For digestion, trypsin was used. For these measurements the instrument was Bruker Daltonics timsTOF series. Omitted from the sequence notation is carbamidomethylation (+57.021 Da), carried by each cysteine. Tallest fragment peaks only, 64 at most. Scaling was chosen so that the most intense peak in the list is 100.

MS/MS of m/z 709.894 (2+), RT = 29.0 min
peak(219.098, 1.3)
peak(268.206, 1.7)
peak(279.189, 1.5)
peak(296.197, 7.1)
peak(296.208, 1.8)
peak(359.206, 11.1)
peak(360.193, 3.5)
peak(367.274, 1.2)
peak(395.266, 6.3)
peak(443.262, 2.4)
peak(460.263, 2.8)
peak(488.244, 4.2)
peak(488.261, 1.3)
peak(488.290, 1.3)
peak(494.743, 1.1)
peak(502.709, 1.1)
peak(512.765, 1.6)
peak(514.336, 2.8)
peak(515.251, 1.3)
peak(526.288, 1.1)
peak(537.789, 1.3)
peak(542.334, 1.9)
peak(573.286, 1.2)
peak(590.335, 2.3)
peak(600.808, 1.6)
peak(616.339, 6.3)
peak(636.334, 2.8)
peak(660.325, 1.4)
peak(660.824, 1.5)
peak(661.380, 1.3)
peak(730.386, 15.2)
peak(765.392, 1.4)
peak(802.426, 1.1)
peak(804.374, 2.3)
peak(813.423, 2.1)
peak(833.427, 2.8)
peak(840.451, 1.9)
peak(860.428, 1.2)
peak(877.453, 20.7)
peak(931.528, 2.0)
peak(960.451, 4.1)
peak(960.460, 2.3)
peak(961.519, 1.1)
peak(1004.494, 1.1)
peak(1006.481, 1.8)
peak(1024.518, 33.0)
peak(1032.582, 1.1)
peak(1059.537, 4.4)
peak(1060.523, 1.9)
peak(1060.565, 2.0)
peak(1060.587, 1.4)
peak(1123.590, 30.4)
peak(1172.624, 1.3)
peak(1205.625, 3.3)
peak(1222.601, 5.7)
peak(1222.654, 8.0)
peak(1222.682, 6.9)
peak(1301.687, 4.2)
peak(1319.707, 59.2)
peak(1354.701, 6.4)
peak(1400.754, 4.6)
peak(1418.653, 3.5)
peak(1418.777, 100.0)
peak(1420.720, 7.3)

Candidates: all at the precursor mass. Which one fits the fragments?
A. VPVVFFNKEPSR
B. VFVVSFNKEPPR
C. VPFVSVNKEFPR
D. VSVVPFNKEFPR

VPVVFFNKEPSR, choice A. Count of matched b and y ions: 15 for A, 2 for B, 3 for C and 1 for D.

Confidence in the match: secure
Fragment annotation:
  1418.777 prec
  1319.707 y11
  1024.518 y8
  1123.590 y9
  877.453 y7
  730.386 y6
  359.206 y3
  1222.654 y10
  296.197 b3
  616.339 y5
  395.266 b4
  488.244 y4
  1301.687 y11-H2O
  1205.625 y10-NH3
  514.336 a5
  443.262 internal PVVF
  590.335 internal PVVFF
  931.528 b8
  542.334 b5
  268.206 a3
  512.765 y8^2
  1060.587 b9
  367.274 a4
  860.428 y7-NH3
  1032.582 a9